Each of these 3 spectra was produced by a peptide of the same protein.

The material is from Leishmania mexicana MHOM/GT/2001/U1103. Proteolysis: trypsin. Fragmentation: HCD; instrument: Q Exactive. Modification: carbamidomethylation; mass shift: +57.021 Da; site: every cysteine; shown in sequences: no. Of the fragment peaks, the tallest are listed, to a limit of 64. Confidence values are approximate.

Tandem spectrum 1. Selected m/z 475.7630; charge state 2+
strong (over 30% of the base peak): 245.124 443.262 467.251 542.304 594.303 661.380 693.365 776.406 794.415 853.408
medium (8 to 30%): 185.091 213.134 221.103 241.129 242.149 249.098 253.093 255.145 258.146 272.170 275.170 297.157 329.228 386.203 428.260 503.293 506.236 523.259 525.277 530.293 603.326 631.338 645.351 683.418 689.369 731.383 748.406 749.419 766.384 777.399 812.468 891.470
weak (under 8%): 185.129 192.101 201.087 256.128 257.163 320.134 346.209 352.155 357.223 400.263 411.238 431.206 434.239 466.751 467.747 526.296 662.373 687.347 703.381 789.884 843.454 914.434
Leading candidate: RTVANFSR, high, 99%
Peak labels: 241.129 (b2-17), 245.124 (y2-17), 329.228 (a3), 357.223 (b3), 386.203 (int. TVAN), 400.263 (a4), 411.238 (b4-17), 428.260 (b4), 466.751 (precursor-18^2), 467.251 (precursor-17^2), 506.236 (y4-17), 523.259 (y4), 525.277 (b5-17), 542.304 (b5), 594.303 (y5), 661.380 (a6), 689.369 (b6), 693.365 (y6), 748.406 (a7), 776.406 (b7), 777.399 (y7-17), 794.415 (y7)

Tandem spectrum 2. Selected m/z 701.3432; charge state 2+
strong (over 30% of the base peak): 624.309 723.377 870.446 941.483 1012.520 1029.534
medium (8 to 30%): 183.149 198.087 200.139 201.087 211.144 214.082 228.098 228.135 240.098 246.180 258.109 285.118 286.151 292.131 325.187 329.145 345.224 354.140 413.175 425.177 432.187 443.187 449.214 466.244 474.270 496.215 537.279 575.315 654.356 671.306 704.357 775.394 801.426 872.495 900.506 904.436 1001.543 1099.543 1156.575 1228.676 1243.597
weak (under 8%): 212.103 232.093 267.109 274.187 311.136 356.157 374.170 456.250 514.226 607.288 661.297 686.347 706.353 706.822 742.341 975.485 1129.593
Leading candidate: TGSGSAAFVSAYQR, high, 99%
Peak labels: 214.082 (int. SGS-18), 228.098 (b3-18), 232.093 (int. SGS), 285.118 (b4-18), 286.151 (y2-17), 292.131 (int. YQ), 443.187 (b6-18), 449.214 (y3-17), 466.244 (y3), 514.226 (b7-18), 537.279 (y4), 607.288 (y5-17), 624.309 (y5), 661.297 (b8-18), 706.353 (y6-17), 723.377 (y6), 870.446 (y7), 941.483 (y8), 1012.520 (y9), 1099.543 (y10), 1156.575 (y11), 1243.597 (y12)

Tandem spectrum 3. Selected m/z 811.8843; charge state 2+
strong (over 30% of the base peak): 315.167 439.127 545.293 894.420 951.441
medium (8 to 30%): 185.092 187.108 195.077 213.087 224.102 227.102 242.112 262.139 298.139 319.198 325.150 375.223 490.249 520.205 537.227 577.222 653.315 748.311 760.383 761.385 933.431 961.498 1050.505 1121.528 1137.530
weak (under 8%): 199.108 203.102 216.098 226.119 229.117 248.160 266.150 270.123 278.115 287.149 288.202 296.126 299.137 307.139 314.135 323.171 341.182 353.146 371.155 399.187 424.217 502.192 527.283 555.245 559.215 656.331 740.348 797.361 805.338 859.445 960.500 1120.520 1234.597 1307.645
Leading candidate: ETTGPSVGPGSYDLDK, high, 99%
Peak labels: 203.102 (a2), 213.087 (b2-18), 224.102 (int. GPS-18), 242.112 (int. GPS), 262.139 (y2), 299.137 (int. GPGS), 314.135 (b3-18), 341.182 (int. GPSV), 371.155 (b4-18), 375.223 (y3), 490.249 (y4), 520.205 (int. PGSYD), 555.245 (b6-18), 653.315 (y5), 740.348 (y6), 797.361 (y7), 894.420 (y8), 933.431 (y9-18), 951.441 (y9), 1050.505 (y10), 1120.520 (y11-17), 1137.530 (y11), 1234.597 (y12)

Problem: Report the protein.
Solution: Sperm-tail PG-rich repeat (LMXM_34_3925, E9B6S0).

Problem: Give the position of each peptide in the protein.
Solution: ETTGPSVGPGSYDLDK (16-31), RTVANFSR (32-39), TGSGSAAFVSAYQR (273-286).

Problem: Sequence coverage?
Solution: That is 38 of 476 residues, so 8%.